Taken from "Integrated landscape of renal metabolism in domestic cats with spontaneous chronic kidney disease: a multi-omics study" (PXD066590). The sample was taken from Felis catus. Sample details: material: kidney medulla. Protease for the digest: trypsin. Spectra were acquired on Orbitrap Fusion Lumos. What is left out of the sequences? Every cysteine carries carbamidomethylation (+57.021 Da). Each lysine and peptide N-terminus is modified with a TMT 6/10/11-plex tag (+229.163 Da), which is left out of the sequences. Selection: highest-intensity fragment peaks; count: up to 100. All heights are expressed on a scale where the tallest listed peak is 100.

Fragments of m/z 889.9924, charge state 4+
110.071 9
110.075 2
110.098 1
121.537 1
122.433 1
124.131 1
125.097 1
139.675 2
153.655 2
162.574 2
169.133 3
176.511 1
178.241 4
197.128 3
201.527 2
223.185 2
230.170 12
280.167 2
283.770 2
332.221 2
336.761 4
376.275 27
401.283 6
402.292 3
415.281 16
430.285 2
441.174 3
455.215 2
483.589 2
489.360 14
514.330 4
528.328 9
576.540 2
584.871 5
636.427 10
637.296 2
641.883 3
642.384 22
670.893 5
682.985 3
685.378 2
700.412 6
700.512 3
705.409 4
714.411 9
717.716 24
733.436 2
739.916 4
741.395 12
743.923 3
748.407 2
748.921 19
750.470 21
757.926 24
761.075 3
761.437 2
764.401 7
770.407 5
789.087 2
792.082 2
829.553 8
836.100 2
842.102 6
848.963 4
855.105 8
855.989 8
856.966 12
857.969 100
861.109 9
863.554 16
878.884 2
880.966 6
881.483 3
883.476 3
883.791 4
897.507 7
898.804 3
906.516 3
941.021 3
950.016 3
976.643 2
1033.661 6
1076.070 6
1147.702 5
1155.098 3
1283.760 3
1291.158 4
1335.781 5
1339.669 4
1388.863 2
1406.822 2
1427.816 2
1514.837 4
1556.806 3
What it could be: {"KIEPELDGSSPVTSHDASTNGLINFIK": 0.99}
PTMs: only the fixed ones; Elemental formula: C149[13C]12H261N36[15N]3O50; Calculated monoisotopic mass: 3555.9393 Da; Intensity explained: 60%; Source protein: Glucose-6-phosphate isomerase (GPI, A0ABI7XMM7); Position in protein: 604-630
Identified fragments: Imm-H (110.071); int(PV-CO) (169.133); int(PV) (197.128); tag ion (230.170); y(1)+ (376.275); b(3)++ (415.281); int(TSHD) (441.174); int(PELD) (455.215); y(2)+ (489.360); b(5)++ (528.328); b(6)++ (584.871); y(3)+ (636.427); int(PVTSHD) (637.296); b(7)++ (642.384); b(8)++ (670.893); b(2)+ (700.512); b(9)-H2O++ (705.409); b(9)++ (714.411); b(16)+++ (717.716); b(17)+++ (741.395); b(10)-H2O++ (748.921); y(4)+ (750.470); b(10)++ (757.926); b(18)+++ (770.407); b(3)+ (829.553); b(20)+++ (842.102); b(12)++ (855.989); b(21)+++ (861.109); y(5)+ (863.554); b(13)-H2O++ (897.507); b(22)+++ (898.804); b(13)++ (906.516); b(14)-H2O++ (941.021); y(6)+ (976.643); y(7)+ (1033.661); b(16)++ (1076.070); y(8)+ (1147.702); b(18)++ (1155.098); b(7)+ (1283.760); b(21)++ (1291.158); y(10)+ (1335.781); y(11)+ (1406.822); b(9)+ (1427.816); b(10)+ (1514.837)